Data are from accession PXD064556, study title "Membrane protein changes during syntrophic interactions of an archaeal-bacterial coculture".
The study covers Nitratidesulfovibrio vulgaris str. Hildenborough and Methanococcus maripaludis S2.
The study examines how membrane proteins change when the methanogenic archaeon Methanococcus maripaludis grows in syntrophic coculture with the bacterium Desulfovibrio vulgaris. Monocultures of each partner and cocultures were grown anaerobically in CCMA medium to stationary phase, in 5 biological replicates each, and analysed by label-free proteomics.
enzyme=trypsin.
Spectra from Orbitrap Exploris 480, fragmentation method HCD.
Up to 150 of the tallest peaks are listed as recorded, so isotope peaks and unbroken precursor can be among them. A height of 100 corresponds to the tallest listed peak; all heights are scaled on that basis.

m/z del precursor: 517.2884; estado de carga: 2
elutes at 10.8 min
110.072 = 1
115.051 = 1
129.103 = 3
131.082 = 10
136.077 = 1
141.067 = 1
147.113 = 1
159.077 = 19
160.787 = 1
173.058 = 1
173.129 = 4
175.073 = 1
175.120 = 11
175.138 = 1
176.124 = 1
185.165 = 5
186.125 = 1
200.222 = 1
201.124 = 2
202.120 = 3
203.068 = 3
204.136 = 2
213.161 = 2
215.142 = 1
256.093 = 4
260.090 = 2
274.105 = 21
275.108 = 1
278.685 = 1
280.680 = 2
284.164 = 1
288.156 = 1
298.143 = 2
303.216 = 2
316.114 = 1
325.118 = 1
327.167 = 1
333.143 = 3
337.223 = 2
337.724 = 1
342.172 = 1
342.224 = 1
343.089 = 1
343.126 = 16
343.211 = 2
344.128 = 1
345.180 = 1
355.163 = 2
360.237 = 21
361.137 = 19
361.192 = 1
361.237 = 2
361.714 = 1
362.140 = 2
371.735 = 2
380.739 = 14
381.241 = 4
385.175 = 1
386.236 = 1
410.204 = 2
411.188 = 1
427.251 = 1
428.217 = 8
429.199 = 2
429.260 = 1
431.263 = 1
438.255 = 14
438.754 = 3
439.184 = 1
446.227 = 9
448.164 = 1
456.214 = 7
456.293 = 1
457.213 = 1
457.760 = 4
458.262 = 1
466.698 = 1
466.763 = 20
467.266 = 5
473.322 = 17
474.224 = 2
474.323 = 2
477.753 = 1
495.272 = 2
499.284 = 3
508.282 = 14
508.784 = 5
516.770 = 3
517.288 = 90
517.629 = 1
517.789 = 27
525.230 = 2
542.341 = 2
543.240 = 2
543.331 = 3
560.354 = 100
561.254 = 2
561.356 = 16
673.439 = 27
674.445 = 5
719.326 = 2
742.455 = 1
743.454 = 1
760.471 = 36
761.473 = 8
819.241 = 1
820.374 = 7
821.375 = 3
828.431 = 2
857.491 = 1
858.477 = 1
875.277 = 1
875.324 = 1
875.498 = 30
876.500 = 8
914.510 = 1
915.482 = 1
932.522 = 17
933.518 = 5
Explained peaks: y(1)+ +R at 175.12, y(2)+ +K at 303.22, y(3)+ +G at 360.24, y(4)+ +I at 473.32, y(5)+ +S at 560.35, y(5)++ at 280.68, y(6)+ +I at 673.44, y(6)++ at 337.22, y(7)+ +S at 760.47, y(7)++ at 380.74, y(8)+ +D at 875.50, y(8)++ at 438.26, y(9)+ +G at 932.52, y(9)++ at 466.76, b(2)+ +TG at 159.08, b(3)+ +D at 274.11, b(4)+ +S at 361.14, b(5)+ +I at 474.22, b(6)+ +S at 561.25, y(3)-H2O+ at 342.22, y(3)-NH3+ at 343.21, y(4)-NH3+ at 456.29, y(5)-H2O+ at 542.34, y(5)-NH3+ at 543.33, y(7)-H2O+ at 742.46, y(7)-H2O++ at 371.74, y(8)-H2O+ at 857.49, y(8)-NH3+ at 858.48, y(9)-H2O+ at 914.51, y(9)-H2O++ at 457.76, b(2)-H2O+ at 141.07, b(3)-H2O+ at 256.09, b(4)-H2O+ at 343.13, b(5)-H2O+ at 456.21, b(6)-H2O+ at 543.24, a(2)+ at 131.08, a(4)+ at 333.14, a(5)+ at 446.23, precursor-H2O++ at 508.28, precursor++ at 517.29, int. GD at 173.06, int. SI-CO at 173.13, int. DS-CO at 175.07, int. GK at 186.13, int. SI at 201.12, int. DS at 203.07, int. GDS at 260.09, int. SIS at 288.16, y(1)+ isotope at 176.12, b(3)+ isotope at 275.11, y(6)++ isotope at 337.72, b(4)-H2O+ isotope at 344.13, y(7)++ isotope at 381.24, y(8)++ isotope at 438.75, b(5)-H2O+ isotope at 457.21, y(9)-H2O++ isotope at 458.26, y(9)++ isotope at 467.27, y(4)+ isotope at 474.32, precursor-H2O++ isotope at 508.78, precursor++ isotope at 517.79, y(5)+ isotope at 561.36, y(6)+ isotope at 674.45, y(7)-H2O+ isotope at 743.45, y(7)+ isotope at 761.47, y(8)+ isotope at 876.50, y(9)+ isotope at 933.52
Peptide matches:
- TGDSISIGKR (99%)
PTMs: none; Molecular formula: C42H76N14O16; Precursor error: +5.7 ppm; Intensity explained: 89%; Backbone bonds with an ion: 9 of 9; Stretches of unproven order: none